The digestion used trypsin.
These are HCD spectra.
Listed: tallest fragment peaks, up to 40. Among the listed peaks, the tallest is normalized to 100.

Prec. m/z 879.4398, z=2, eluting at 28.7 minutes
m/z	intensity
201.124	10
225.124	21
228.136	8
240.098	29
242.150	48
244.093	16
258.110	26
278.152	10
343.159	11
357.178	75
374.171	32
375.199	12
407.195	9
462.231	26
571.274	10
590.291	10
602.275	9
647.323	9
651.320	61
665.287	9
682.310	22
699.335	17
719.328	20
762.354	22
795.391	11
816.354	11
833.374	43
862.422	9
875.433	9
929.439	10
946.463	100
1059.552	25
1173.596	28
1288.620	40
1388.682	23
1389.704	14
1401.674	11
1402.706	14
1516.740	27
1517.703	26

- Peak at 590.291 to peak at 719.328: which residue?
  The gap amounts to 129.037; the matching residue is glutamate (E) at residue mass 129.043.

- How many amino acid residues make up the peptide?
  Residues: 15.

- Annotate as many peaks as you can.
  {"225.124": "b2-17", "228.136": "internal NI", "240.098": "internal EQ-18", "242.150": "b2", "244.093": "internal QD", "258.110": "internal EQ", "357.178": "b3", "375.199": "y3", "462.231": "y4", "590.291": "y5", "682.310": "b6-17", "699.335": "b6", "719.328": "y6", "795.391": "b7-17", "816.354": "y7-17", "833.374": "y7", "929.439": "y8-17", "946.463": "y8", "1059.552": "y9", "1173.596": "y10", "1288.620": "y11", "1401.674": "y12", "1516.740": "y13"}

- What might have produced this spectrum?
  LQDIDNILNEQSNNK
Confidence: very high
Next best: none